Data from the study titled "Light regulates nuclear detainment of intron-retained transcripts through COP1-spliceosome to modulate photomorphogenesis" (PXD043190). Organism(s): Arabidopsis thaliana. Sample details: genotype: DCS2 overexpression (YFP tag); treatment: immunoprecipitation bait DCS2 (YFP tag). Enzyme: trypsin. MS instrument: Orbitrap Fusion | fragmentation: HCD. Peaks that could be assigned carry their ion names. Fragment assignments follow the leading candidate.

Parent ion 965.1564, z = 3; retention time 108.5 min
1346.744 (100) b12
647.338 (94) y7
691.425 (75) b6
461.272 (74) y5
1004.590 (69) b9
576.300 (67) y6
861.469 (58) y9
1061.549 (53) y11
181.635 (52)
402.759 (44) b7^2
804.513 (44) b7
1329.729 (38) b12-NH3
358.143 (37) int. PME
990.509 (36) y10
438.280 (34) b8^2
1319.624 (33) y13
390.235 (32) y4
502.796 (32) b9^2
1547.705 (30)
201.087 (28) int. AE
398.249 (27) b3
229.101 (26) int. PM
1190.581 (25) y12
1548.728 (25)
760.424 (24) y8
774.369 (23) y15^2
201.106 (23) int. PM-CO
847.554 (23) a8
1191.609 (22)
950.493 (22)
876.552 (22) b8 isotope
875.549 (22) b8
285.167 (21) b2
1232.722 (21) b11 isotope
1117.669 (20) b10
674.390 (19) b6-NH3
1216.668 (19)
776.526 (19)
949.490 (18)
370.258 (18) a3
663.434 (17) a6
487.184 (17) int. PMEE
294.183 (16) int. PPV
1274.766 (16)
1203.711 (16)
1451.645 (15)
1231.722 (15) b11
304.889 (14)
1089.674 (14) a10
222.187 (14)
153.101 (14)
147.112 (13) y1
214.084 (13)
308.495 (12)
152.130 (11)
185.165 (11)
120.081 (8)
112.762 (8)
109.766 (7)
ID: QRIPPVLAELNDPMEEAETIAN[Deamidated]ASGVK, 99%
Modified residues: deamidation on N22; Elemental formula: C124H205N33O44S; Monoisotopic mass: 2892.4539 Da; Precursor error: -2.3 ppm; Share of listed intensity explained: 79%; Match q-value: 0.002; Observed mass: 2892.447 Da